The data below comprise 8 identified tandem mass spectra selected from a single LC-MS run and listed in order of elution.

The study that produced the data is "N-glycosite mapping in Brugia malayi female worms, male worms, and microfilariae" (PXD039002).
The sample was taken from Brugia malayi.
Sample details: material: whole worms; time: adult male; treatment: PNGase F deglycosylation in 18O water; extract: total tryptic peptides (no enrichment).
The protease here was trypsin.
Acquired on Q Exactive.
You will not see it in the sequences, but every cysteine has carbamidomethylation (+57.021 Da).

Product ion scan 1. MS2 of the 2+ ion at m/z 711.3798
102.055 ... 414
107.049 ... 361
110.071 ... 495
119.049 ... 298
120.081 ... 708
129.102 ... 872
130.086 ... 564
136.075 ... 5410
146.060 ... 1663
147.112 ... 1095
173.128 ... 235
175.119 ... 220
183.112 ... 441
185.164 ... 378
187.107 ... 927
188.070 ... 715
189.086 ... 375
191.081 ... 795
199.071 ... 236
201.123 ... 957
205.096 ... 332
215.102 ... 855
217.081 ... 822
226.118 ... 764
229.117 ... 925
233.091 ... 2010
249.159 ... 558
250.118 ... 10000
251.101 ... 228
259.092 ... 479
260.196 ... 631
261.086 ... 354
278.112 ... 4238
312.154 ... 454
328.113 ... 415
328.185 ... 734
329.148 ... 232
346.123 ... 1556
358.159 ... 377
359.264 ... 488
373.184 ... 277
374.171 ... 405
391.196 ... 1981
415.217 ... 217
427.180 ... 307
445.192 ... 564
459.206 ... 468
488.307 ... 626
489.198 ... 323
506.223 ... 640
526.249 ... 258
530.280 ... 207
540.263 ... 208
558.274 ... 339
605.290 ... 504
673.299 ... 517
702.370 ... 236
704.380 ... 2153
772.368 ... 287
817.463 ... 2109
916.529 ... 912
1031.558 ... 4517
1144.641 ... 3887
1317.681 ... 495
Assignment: NYIDVLSEEVIK
Confidence: 0.99
PTMs: none; Intensity explained: 81%; Bonds covered: 9 of 11; Protein: Calcium-transporting ATPase (bma-sca-1, A0A0K0JH45); Order not fixed by the main ion series: N1-Y2, S7-E8
Fragment assignments: 102.06 is Imm-E | 129.10 is y1-H2O+ | 130.09 is y1-NH3+ | 136.08 is Imm-Y | 147.11 is y1+ | 173.13 is internal LS-CO | 183.11 is internal LS-H2O | 187.11 is internal DV-CO | 189.09 is internal SE-CO | 199.07 is internal SE-H2O | 201.12 is internal LS | 215.10 is internal DV | 217.08 is internal SE | 229.12 is internal ID | 250.12 is a2+ | 259.09 is internal EE | 260.20 is y2+ | 261.09 is b2-NH3+ | 278.11 is b2+ | 328.11 is internal SEE-H2O | 328.19 is internal IDV | 346.12 is internal SEE | 358.16 is internal EEV | 359.26 is y3+ | 373.18 is b3-H2O+ | 374.17 is b3-NH3+ | 391.20 is b3+ | 415.22 is internal DVLS | 445.19 is internal SEEV | 459.21 is internal LSEE | 488.31 is y4+ | 489.20 is b4-NH3+ | 506.22 is b4+ | 605.29 is b5+ | 702.37 is p-H2O++ | 704.38 is y6+ | 817.46 is y7+ | 916.53 is y8+ | 1031.56 is y9+ | 1144.64 is y10+

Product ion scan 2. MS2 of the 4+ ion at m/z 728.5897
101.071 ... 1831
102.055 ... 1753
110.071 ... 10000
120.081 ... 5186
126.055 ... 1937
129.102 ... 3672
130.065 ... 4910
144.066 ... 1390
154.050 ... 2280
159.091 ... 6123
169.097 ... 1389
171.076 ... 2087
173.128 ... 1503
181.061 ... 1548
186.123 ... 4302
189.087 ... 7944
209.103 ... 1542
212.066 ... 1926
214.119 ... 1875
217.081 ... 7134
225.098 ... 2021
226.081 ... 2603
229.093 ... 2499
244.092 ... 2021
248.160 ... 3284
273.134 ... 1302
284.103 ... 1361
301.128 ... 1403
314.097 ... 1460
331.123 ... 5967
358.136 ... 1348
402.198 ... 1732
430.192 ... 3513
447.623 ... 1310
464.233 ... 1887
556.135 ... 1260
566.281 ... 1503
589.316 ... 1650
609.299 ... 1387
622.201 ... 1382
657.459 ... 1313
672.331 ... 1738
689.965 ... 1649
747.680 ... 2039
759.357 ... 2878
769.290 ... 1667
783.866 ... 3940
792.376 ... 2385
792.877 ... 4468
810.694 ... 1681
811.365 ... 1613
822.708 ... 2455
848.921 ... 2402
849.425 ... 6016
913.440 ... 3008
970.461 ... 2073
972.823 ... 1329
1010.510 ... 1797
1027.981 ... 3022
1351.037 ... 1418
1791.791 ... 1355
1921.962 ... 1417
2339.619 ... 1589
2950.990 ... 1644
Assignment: SENVQNWNNELQNNFAHLSAHSETK
Confidence: 0.90
PTMs: none; Intensity explained: 65%; Bonds covered: 11 of 24; Order not fixed by the main ion series: S1-E2, Q5-N8, Q12-L18, A20-H21, S22-E23, T24-K25
Fragment assignments: 101.07 is Imm-Q | 102.06 is Imm-E | 110.07 is Imm-H | 120.08 is Imm-F | 129.10 is y1-H2O+ | 159.09 is Imm-W | 186.12 is internal NV-CO | 189.09 is a2+ | 209.10 is internal AH | 214.12 is internal NV | 217.08 is b2+ | 225.10 is internal HS | 226.08 is internal EN-H2O | 229.09 is internal NN | 244.09 is internal EN | 248.16 is y2+ | 273.13 is internal NW-CO | 301.13 is internal NW | 314.10 is b3-NH3+ | 331.12 is b3+ | 358.14 is internal NNE | 402.20 is a4+ | 430.19 is b4+ | 464.23 is y4+ | 566.28 is y15+++ | 609.30 is y16+++ | 672.33 is y6+ | 759.36 is y7+ | 783.87 is y14-NH3++ | 792.38 is y14++ | 792.88 is y14++ isotope | 848.92 is y15++ | 913.44 is y16++ | 970.46 is y17++

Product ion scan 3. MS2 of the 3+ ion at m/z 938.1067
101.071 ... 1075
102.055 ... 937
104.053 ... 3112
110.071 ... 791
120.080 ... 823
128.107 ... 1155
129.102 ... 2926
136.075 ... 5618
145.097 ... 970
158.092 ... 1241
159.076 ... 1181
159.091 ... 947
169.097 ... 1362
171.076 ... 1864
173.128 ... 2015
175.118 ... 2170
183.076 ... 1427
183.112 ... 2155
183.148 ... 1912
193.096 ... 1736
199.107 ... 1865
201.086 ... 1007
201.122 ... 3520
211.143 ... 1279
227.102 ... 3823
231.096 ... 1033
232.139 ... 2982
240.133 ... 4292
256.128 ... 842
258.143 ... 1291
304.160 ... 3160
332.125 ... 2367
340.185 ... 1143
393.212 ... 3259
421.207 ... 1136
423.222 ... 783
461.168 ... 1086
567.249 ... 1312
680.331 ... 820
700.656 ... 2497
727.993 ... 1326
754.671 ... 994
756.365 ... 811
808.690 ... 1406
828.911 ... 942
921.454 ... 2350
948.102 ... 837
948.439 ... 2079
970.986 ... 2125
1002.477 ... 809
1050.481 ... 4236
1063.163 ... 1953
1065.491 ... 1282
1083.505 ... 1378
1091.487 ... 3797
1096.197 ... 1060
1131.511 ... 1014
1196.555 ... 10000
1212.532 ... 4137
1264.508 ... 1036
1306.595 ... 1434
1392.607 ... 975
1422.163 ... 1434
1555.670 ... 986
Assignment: VTGYPLPEITWYKDDQMLNEDER
Confidence: 0.90
PTMs: none; Intensity explained: 45%; Bonds covered: 9 of 22; Order not fixed by the main ion series: V1-T2, P5-L6, P7-W11, D14-D21
Fragment assignments: 101.07 is Imm-Q | 102.06 is Imm-E | 104.05 is Imm-M | 136.08 is Imm-Y | 158.09 is y1-NH3+ | 159.09 is Imm-W | 173.13 is a2+ | 175.12 is y1+ | 183.11 is b2-H2O+ | 201.12 is b2+ | 240.13 is b3-H2O+ | 258.14 is b3+ | 304.16 is y2+ | 340.19 is internal LPE | 393.21 is a4+ | 421.21 is b4+ | 1091.49 is y17++ | 1196.56 is y19++ | 1264.51 is y10+ | 1306.60 is y21++ | 1392.61 is y11+ | 1555.67 is y12+

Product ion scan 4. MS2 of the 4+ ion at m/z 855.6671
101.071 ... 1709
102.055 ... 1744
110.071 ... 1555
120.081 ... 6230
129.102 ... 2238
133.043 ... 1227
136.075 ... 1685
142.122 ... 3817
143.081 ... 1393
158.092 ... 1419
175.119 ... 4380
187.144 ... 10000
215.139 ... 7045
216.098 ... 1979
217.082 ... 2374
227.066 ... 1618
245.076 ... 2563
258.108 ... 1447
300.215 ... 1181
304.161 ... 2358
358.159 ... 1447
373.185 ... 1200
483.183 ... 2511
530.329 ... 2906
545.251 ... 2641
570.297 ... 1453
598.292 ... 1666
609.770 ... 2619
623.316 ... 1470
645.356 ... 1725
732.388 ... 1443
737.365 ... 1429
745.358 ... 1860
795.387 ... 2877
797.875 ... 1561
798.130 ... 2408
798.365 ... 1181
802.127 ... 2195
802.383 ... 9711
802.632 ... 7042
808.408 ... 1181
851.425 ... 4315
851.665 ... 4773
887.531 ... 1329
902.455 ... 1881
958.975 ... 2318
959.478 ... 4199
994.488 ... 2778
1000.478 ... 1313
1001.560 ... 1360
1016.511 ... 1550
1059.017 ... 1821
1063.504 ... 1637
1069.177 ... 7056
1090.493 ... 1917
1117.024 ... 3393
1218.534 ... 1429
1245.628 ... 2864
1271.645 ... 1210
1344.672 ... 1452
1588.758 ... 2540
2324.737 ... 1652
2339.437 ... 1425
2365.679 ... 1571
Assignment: ITPSRQEFTQDEANTIEDVDEDKIDEIIR
Confidence: 0.90
PTMs: none; Intensity explained: 53%; Bonds covered: 12 of 28; Protein: Bm3063 (Bm3063, A0A0J9Y4R8); Order not fixed by the main ion series: I1-T2, P3-F8, T9-D11, N14-T15, E17-V19, D20-E21, D22-I24, E26-I28
Fragment assignments: 101.07 is Imm-Q | 102.06 is Imm-E | 120.08 is Imm-F | 158.09 is y1-NH3+ | 175.12 is y1+ | 187.14 is a2+ | 215.14 is b2+ | 216.10 is internal NT | 217.08 is internal DE-CO | 227.07 is internal DE-H2O | 245.08 is internal DE | 258.11 is internal QE | 358.16 is internal IED | 530.33 is y4+ | 598.29 is internal PSRQE | 623.32 is y10++ | 645.36 is y5+ | 745.36 is internal PSRQEF | 795.39 is b7-NH3+ | 802.13 is y27++++ | 851.43 is y14++ | 958.98 is y16++ | 959.48 is b8+ | 994.49 is y17++ | 1001.56 is y8+ | 1059.02 is y18++ | 1069.18 is y27+++ | 1245.63 is y10+ | 1588.76 is y13+

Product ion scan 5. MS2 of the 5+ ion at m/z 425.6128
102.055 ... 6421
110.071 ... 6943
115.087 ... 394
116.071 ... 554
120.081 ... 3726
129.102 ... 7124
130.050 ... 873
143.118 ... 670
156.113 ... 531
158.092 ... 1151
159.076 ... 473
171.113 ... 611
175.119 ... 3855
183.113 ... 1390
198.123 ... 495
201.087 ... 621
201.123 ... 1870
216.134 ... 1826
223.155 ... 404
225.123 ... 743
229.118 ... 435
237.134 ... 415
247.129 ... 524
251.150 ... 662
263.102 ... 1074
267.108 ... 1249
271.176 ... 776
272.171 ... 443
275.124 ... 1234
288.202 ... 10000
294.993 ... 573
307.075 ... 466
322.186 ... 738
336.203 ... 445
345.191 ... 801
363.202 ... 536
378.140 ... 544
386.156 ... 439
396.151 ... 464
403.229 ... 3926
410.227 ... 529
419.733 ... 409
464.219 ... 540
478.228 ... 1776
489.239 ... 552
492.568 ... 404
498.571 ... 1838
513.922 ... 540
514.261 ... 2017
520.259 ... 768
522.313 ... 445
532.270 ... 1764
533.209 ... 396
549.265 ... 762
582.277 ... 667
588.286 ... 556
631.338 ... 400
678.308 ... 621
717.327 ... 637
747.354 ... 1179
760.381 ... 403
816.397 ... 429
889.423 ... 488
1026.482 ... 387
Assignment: SKFDAEVALHHEEVEDLR
Confidence: 0.99
PTMs: none; Intensity explained: 76%; Bonds covered: 14 of 17; Order not fixed by the main ion series: S1-K2, V7-L9
Fragment assignments: 102.06 is Imm-E | 110.07 is Imm-H | 120.08 is Imm-F | 143.12 is internal VA-CO | 158.09 is y1-NH3+ | 171.11 is internal VA | 175.12 is y1+ | 198.12 is b2-H2O+ | 201.09 is internal AE | 201.12 is internal EV-CO | 216.13 is b2+ | 223.16 is internal LH-CO | 229.12 is internal EV | 247.13 is internal HH-CO | 251.15 is internal LH | 263.10 is internal FD | 267.11 is internal HE | 271.18 is y2-NH3+ | 275.12 is internal HH | 288.20 is y2+ | 322.19 is internal ALH | 345.19 is b3-H2O+ | 363.20 is b3+ | 378.14 is internal HEE-H2O | 396.15 is internal HEE | 403.23 is y3+ | 478.23 is b4+ | 498.57 is b13+++ | 514.26 is y4-H2O+ | 532.27 is y4+ | 533.21 is internal HHEE | 549.27 is b5+ | 582.28 is y9++ | 631.34 is y5+ | 678.31 is b6+ | 747.35 is b13++ | 760.38 is y6+ | 889.42 is y7+ | 1026.48 is y8+

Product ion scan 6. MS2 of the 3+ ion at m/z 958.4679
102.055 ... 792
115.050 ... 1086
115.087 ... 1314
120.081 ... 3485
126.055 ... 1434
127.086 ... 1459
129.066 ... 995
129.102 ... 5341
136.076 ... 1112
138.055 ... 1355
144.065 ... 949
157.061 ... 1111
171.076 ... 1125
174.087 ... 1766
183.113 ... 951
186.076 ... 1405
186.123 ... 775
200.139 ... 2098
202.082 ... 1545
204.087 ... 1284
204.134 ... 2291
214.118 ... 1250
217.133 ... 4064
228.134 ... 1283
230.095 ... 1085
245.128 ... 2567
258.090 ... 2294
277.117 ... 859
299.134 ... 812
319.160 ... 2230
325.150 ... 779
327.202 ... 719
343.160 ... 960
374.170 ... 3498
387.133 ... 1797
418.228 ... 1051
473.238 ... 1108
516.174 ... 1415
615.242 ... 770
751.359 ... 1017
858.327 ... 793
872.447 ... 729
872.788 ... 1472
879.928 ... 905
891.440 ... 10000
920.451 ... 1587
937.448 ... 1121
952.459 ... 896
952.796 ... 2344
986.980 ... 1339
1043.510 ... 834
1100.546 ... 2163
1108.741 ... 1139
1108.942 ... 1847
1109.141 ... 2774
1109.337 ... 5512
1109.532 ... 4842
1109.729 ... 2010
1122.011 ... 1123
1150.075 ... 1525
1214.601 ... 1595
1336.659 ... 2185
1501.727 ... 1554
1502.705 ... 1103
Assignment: NSPFEVNIVDEKPCEEVENILVDGK
Confidence: 0.99
PTMs: only the fixed ones; Intensity explained: 53%; Bonds covered: 14 of 24; Order not fixed by the main ion series: E11-K12, P13-L21, G24-K25
Fragment assignments: 102.06 is Imm-E | 120.08 is Imm-F | 129.10 is y1-H2O+ | 174.09 is a2+ | 186.12 is y2-H2O+ | 202.08 is b2+ | 204.13 is y2+ | 299.13 is b3+ | 319.16 is y3+ | 325.15 is internal EVN-H2O | 327.20 is internal VNI | 343.16 is internal EVN | 374.17 is internal PFE | 387.13 is internal PCE | 418.23 is y4+ | 473.24 is internal PFEV | 516.17 is internal PCEE | 615.24 is internal PCEEV | 751.36 is y13++ | 879.93 is y15++ | 891.44 is y23+++ | 920.45 is y24+++ | 937.45 is y16++ | 952.46 is p-H2O+++ | 952.80 is p-NH3+++ | 986.98 is y17++ | 1043.51 is y18++ | 1100.55 is y19++ | 1150.08 is y20++ | 1214.60 is y21++ | 1336.66 is y23++ | 1501.73 is y13+

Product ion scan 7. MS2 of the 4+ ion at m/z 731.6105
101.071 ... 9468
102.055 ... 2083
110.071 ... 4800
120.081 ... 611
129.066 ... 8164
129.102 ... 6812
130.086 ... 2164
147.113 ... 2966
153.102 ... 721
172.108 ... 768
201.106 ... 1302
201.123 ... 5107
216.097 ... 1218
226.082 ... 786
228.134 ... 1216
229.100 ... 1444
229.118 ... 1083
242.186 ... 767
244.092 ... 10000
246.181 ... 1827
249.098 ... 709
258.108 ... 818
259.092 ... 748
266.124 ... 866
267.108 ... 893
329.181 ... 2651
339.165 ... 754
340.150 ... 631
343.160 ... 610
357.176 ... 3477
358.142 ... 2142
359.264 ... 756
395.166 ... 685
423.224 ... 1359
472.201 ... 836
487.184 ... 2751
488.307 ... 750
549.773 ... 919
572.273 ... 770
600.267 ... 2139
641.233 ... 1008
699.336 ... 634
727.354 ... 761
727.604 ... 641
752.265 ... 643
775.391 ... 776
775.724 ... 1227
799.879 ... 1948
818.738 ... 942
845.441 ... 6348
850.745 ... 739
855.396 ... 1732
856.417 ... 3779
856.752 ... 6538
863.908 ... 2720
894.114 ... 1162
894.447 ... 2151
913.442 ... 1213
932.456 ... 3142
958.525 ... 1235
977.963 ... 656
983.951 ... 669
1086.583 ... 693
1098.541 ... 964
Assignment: GADINELKQEVQMDEHQIPMEELVK
Confidence: 0.99
PTMs: none; Intensity explained: 94%; Bonds covered: 15 of 24; Protein: Sodium/potassium-transporting ATPase subunit alpha (bma-eat-6, A0A0K0J331); Order not fixed by the main ion series: G1-A2, N5-E6, L7-Q9, M13-H16, P19-E21
Fragment assignments: 101.07 is a2+ | 102.06 is Imm-E | 110.07 is Imm-H | 129.07 is b2+ | 129.10 is y1-H2O+ | 130.09 is y1-NH3+ | 147.11 is y1+ | 201.11 is internal PM-CO | 201.12 is internal DI-CO | 216.10 is a3+ | 226.08 is b3-H2O+ | 228.13 is internal IN | 229.10 is internal PM | 229.12 is internal DI | 242.19 is internal LK | 244.09 is b3+ | 246.18 is y2+ | 249.10 is internal EH-H2O | 258.11 is internal QE | 259.09 is internal EE | 266.12 is internal HQ | 267.11 is internal EH | 329.18 is a4+ | 339.17 is b4-H2O+ | 343.16 is internal DIN | 357.18 is b4+ | 358.14 is internal PME | 359.26 is y3+ | 395.17 is internal EHQ | 423.22 is y7++ | 472.20 is internal DINE | 487.18 is internal PMEE | 488.31 is y4+ | 549.77 is b10++ | 600.27 is b6+ | 699.34 is internal PMEELV | 727.35 is p-NH3++++ | 727.60 is p-NH3++++ isotope | 775.39 is y19+++ | 775.72 is y19+++ isotope | 799.88 is y13++ | 845.44 is y7+ | 855.40 is y14-NH3++ | 856.42 is y21+++ | 856.75 is y21+++ isotope | 863.91 is y14++ | 894.11 is y22+++ | 894.45 is y22+++ isotope | 913.44 is y15++ | 932.46 is y23+++ | 958.53 is y8+ | 977.96 is y16++ | 1086.58 is y9+ | 1098.54 is b10+

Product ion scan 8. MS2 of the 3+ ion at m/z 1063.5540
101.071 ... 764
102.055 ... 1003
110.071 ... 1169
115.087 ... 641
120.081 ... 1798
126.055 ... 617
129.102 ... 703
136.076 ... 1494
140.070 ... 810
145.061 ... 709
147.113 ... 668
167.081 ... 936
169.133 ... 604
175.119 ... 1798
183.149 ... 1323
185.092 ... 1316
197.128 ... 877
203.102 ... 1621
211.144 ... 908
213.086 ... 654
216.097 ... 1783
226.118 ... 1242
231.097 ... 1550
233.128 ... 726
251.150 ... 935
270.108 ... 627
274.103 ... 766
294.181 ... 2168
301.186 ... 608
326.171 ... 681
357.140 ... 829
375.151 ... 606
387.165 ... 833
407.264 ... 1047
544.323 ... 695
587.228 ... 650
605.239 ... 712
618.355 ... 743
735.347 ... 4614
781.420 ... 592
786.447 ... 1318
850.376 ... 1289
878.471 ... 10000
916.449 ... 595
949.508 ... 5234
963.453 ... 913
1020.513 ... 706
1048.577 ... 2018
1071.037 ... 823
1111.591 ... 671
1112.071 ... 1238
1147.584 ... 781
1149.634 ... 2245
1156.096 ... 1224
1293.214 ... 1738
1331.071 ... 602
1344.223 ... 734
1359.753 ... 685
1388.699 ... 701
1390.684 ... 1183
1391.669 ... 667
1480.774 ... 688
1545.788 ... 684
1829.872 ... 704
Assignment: TESGETPPVIHLEPIDNPLTVAPYGSISVR
Confidence: 0.90
PTMs: none; Intensity explained: 64%; Bonds covered: 12 of 29; Protein: Uncharacterized protein (Bma-dig-1, A0A4E9F4E4); Order not fixed by the main ion series: T1-E2, S3-G4, E5-T6, P7-E13, P14-N17, P18-L19, G25-V29
Fragment assignments: 102.06 is Imm-E | 110.07 is Imm-H | 136.08 is Imm-Y | 145.06 is internal SG | 169.13 is internal PV-CO | 175.12 is y1+ | 183.15 is internal PI-CO | 197.13 is internal PV | 203.10 is a2+ | 211.14 is internal PI | 213.09 is b2-H2O+ | 231.10 is b2+ | 251.15 is internal IH | 274.10 is internal ESG | 294.18 is internal PPV | 326.17 is internal PID | 357.14 is b4-H2O+ | 375.15 is b4+ | 407.26 is internal PPVI | 544.32 is internal PPVIH | 587.23 is b6-H2O+ | 605.24 is b6+ | 618.36 is y6+ | 781.42 is y7+ | 878.47 is y8+ | 949.51 is y9+ | 1020.51 is b19++ | 1048.58 is y10+ | 1071.04 is b20++ | 1112.07 is b21-NH3++ | 1147.58 is b22-NH3++ | 1149.63 is y11+ | 1156.10 is b22++ | 1359.75 is y13+ | 1390.68 is b13+ | 1829.87 is b17+